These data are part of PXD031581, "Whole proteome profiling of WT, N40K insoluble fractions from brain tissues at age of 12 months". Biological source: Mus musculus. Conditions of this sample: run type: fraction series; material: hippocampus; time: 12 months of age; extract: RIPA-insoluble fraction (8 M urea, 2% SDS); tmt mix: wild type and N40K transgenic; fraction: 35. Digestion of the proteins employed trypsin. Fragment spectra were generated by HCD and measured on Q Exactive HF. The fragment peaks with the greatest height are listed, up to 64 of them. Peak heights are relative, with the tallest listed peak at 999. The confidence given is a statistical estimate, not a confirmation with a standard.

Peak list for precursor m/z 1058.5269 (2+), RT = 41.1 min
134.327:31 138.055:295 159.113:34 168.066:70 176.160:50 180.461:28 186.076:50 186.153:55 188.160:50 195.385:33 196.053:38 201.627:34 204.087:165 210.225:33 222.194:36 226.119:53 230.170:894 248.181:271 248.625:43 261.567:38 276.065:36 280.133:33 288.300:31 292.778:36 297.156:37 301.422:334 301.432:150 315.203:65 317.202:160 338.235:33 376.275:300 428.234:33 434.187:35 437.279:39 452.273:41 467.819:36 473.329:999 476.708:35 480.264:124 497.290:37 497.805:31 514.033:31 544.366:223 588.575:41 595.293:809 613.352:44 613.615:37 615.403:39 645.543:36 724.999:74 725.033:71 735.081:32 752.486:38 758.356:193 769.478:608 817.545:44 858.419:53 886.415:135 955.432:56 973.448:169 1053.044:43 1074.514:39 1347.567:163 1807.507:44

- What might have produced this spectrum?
  (tmt)-SYDYQSVC(cam)DPGAAPK(tmt)
Assignment confidence: confident

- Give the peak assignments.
  - 376.275: y1
- 473.329: y2
- 544.366: y3
- 615.403: y4
- 769.478: y6
- 317.202: b1
- 480.264: b2
- 595.293: b3
- 758.356: b4
- 886.415: b5
- 973.448: b6
- 1347.567: b9
- 955.432: b6-H2O
- 452.273: a2
- 858.419: a5
- 226.119: internal PGA
- 276.065: internal C(cam)D
- 297.156: internal PGAA
- 230.170: whole tag

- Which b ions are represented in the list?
  b1, b2, b3, b4, b5, b6 and b9.

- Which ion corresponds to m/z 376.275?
  The identity of the m/z 376.275 peak is y1: the last residue (K), charge 1+.